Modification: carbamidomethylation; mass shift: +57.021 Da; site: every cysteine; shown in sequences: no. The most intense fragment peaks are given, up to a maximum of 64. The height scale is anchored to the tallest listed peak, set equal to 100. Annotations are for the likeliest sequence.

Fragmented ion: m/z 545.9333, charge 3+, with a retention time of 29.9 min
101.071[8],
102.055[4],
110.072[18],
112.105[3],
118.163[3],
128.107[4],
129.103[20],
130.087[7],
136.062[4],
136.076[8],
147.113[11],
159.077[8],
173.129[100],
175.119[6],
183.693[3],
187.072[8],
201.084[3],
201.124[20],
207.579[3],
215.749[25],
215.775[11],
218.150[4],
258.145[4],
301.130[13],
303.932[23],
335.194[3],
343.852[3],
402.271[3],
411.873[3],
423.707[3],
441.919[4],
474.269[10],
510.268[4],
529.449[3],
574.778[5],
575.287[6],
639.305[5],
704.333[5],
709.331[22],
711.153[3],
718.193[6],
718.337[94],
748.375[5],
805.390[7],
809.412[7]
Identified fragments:
mz,ion
173.129,a2
718.337,y14++
709.331,y14-H2O++
129.103,y1-H2O
201.124,b2
147.113,y1
159.077,internal GT
130.087,y1-NH3
748.375,y8
639.305,y12++
574.778,y11++
102.055,imm(E)
510.268,y10++
258.145,b3
335.194,y3
Match: SIGTEERDGPTGTSTK
Probability correct: 99%
PTMs: none
Chemical formula: C65H110N20O29
Monoisotopic mass: 1634.7748 Da
Backbone bonds with an ion: 8 of 15
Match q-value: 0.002
Protein match: Caskin-2 (Caskin2, Q8VHK1)
Position in protein: 1164-1179
Taxon: Mus musculus
Neutral mass: 1634.778 Da
Order not fixed by the main ion series: S1-I2, R7-D8, G9-T13, S14-T15

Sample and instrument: The sample analysed here came from Mus musculus. Conditions of this sample: genotype: wild type; health: healthy. Digestion was done with trypsin. Instrument and fragmentation method: Q Exactive HF-X, HCD.